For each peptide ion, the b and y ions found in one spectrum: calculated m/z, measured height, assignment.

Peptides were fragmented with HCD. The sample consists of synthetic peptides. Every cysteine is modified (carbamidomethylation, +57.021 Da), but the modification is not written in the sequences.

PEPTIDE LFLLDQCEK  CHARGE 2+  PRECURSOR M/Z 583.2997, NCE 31
147.113 -> 2 [y1+]
261.160 -> 66 [b2+]
276.155 -> 2 [y2+]
374.244 -> 14 [b3+]
396.681 -> 1 [y6++]
436.186 -> 12 [y3+]
453.223 -> 4 [y7++]
526.758 -> 2 [y8++]
564.245 -> 16 [y4+]
679.272 -> 50 [y5+]
792.356 -> 71 [y6+]
905.440 -> 100 [y7+]
1052.508 -> 18 [y8+]

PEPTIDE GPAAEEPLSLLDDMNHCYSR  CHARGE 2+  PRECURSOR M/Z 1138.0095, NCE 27
155.081 -> 12 [b2+]
297.156 -> 27 [b4+]
426.198 -> 29 [b5+]
555.241 -> 51 [b6+]
585.245 -> 37 [y4+]
852.410 -> 28 [b9+]
860.893 -> 87 [y14++]
925.414 -> 31 [y15++]
967.387 -> 25 [y7+]
1025.454 -> 43 [y17++]
1082.414 -> 48 [y8+]
1197.441 -> 25 [y9+]
1310.525 -> 51 [y10+]
1423.609 -> 40 [y11+]
1720.778 -> 100 [y14+]

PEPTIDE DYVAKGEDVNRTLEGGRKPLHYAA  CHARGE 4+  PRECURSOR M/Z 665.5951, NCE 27
161.092 -> 10 [y2+]
279.098 -> 56 [b2+]
324.155 -> 16 [y3+]
378.166 -> 30 [b3+]
449.203 -> 11 [b4+]
461.214 -> 6 [y4+]
535.299 -> 19 [y10++]
594.664 -> 39 [y16+++]
620.978 -> 5 [b17+++]
633.006 -> 6 [y17+++]
695.027 -> 49 [y19+++]
696.027 -> 4 [b19+++]
706.886 -> 5 [y13++]
733.722 -> 7 [b20+++]
737.726 -> 43 [y20+++]
761.405 -> 100 [y21+++]
779.408 -> 44 [b21+++]
794.428 -> 42 [y22+++]
795.892 -> 10 [b14++]
833.763 -> 7 [b22+++]
878.389 -> 10 [b8+]
1042.038 -> 5 [y19++]

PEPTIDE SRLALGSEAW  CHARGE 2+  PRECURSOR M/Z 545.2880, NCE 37
205.097 -> 74 [y1+]
244.140 -> 4 [b2+]
276.134 -> 18 [y2+]
428.262 -> 10 [b4+]
541.346 -> 11 [b5+]
598.367 -> 12 [b6+]
685.399 -> 18 [b7+]
814.442 -> 100 [b8+]
885.479 -> 34 [b9+]

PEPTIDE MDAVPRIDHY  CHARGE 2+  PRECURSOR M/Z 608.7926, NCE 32
182.081 -> 15 [y1+]
247.075 -> 46 [b2+]
318.112 -> 72 [b3+]
319.140 -> 14 [y2+]
400.706 -> 11 [y6++]
417.180 -> 4 [b4+]
434.167 -> 3 [y3+]
450.240 -> 3 [y7++]
485.759 -> 10 [y8++]
518.256 -> 6 [b9++]
543.272 -> 4 [y9++]
547.251 -> 1 [y4+]
670.334 -> 3 [b6+]
703.352 -> 4 [y5+]
800.405 -> 100 [y6+]
898.445 -> 37 [b8+]
899.473 -> 21 [y7+]
970.510 -> 28 [y8+]
1035.504 -> 6 [b9+]
1085.537 -> 25 [y9+]

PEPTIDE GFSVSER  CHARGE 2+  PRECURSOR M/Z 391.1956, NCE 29
175.119 -> 12 [y1+]
205.097 -> 14 [b2+]
245.635 -> 1 [y4++]
289.151 -> 1 [y5++]
292.129 -> 4 [b3+]
304.162 -> 2 [y2+]
362.685 -> 1 [y6++]
391.194 -> 50 [y3+]
391.198 -> 50 [b4+]
490.262 -> 18 [y4+]
577.294 -> 100 [y5+]

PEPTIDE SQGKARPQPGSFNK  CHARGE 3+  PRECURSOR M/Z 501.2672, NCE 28
147.113 -> 10 [y1+]
216.098 -> 28 [b2+]
261.156 -> 4 [y2+]
273.119 -> 4 [b3+]
427.236 -> 3 [b8++]
472.251 -> 6 [b5+]
515.775 -> 3 [y9++]
547.789 -> 4 [b11++]
551.294 -> 16 [y10++]
615.341 -> 9 [y11++]
621.323 -> 11 [b12++]
643.852 -> 100 [y12++]
649.330 -> 7 [y6+]
678.344 -> 16 [b13++]
874.442 -> 2 [y8+]

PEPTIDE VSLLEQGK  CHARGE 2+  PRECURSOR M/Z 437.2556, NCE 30
147.113 -> 50 [y1+]
187.108 -> 51 [b2+]
204.134 -> 19 [y2+]
332.193 -> 15 [y3+]
461.235 -> 50 [y4+]
574.320 -> 76 [y5+]
687.404 -> 90 [y6+]
774.436 -> 100 [y7+]